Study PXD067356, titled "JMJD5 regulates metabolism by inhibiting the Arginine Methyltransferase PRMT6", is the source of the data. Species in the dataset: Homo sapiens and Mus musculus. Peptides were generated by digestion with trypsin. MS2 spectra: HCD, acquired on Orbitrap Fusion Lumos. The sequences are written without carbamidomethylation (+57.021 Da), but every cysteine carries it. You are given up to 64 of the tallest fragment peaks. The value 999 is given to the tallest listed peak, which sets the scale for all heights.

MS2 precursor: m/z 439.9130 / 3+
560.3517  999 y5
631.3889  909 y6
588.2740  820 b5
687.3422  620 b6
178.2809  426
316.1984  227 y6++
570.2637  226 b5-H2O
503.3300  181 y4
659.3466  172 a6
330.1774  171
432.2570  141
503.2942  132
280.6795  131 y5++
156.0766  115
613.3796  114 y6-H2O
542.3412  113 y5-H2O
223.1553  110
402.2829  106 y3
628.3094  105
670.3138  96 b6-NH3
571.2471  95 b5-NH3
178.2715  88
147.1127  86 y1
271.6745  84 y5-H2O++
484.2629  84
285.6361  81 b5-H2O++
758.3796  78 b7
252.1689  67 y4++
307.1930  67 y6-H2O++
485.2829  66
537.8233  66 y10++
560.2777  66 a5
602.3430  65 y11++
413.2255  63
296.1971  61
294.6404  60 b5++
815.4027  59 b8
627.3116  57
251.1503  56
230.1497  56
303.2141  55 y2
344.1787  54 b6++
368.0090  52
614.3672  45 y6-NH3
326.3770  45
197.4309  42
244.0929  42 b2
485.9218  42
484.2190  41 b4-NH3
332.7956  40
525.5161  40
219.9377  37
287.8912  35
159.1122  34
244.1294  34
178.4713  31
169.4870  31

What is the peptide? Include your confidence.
{"NERTSVAGTVRK": "99%"}